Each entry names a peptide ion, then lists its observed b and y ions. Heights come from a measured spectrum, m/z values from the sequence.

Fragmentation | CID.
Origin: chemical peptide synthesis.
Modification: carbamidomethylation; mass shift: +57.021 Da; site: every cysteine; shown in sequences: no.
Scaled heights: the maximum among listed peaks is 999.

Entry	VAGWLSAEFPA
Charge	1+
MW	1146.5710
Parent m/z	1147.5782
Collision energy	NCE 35
MZ        intensity Ion
621.288   10        y6
685.367   30        b7
814.409   150       b8
961.478   999       b9
977.473   20        y9
1058.531  30        b10

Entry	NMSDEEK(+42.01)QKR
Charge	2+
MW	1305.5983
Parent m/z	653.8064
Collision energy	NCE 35
MZ        intensity Ion
246.091   170       b2
303.214   100       y2
333.123   40        b3
365.714   30        y5++
430.235   240       y6++
431.272   230       y3
438.674   20        b7++
448.150   70        b4
487.749   170       y7++
502.703   20        b8++
531.265   999       y8++
566.751   50        b9++
577.192   60        b5
596.785   420       y9++
601.378   370       y4
706.235   70        b6
730.421   250       y5
859.463   500       y6
876.340   110       b7
974.490   330       y7
1004.399  50        b8
1061.522  739       y8
1132.494  130       b9
1192.563  10        y9

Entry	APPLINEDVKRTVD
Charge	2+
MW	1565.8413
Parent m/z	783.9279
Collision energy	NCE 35
MZ        intensity Ion
379.234   59        b4
490.262   118       y4
492.318   118       b5
606.361   118       b6
617.351   118       b11++
618.357   59        y5
651.357   176       y11++
667.875   118       b12++
699.883   529       y12++
717.425   999       y6
735.404   235       b7
748.409   764       y13++
832.452   235       y7
850.430   118       b8
949.499   118       b9
961.495   235       y8
1075.538  353       y9
1077.594  59        b10
1188.622  176       y10
1301.706  59        y11
1398.759  294       y12

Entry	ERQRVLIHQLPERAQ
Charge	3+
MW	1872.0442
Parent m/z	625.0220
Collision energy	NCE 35
MZ        intensity Ion
285.659   65        b4++
286.151   109       b2
300.659   43        y5++
335.193   43        b5++
357.201   65        y6++
374.215   152       y3
391.735   65        b6++
448.277   65        b7++
489.759   174       y8++
503.257   87        y4
516.807   500       b8++
580.836   608       b9++
600.310   999       y5
602.844   87        y10++
637.378   434       b10++
652.378   43        y11++
685.904   65        b11++
713.394   500       y6
730.428   87        y12++
750.426   348       b12++
794.458   326       y13++
841.453   543       y7
863.995   43        b14++
872.508   65        y14++
978.512   130       y8
1032.606  22        b8
1091.596  43        y9

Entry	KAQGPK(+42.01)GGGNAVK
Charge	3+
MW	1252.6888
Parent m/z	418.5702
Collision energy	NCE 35
MZ        intensity Ion
147.113   20        y1
200.139   20        b2
244.645   10        y5++
246.181   10        y2
273.156   20        y6++
301.666   80        y7++
317.218   30        y3
326.692   350       b6++
328.198   80        b3
355.203   60        b7++
383.714   30        b8++
385.219   50        b4
386.719   10        y8++
412.225   999       b9++
431.261   10        y4
435.246   80        y9++
463.756   370       y10++
482.272   40        b5
488.283   50        y5
504.765   90        b11++
527.786   60        y11++
545.304   110       y6
554.299   40        b12++
563.304   30        y12++
602.326   500       y7
652.378   50        b6
709.399   10        b7

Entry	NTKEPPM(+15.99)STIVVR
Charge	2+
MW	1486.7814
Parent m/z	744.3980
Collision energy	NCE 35
MZ        intensity Ion
344.193   60        b3
373.256   30        y3
411.231   20        y7++
459.758   20        y8++
473.235   410       b4
486.340   10        y4
508.284   100       y9++
558.274   10        b10++
570.288   20        b5
587.388   30        y5
636.853   190       y11++
657.342   20        b12++
674.420   40        y6
687.376   70        y12++
918.508   50        y8
1002.456  10        b9
1015.560  999       y9
1115.540  10        b10
1144.603  180       y10
1214.609  10        b11
1313.677  30        b12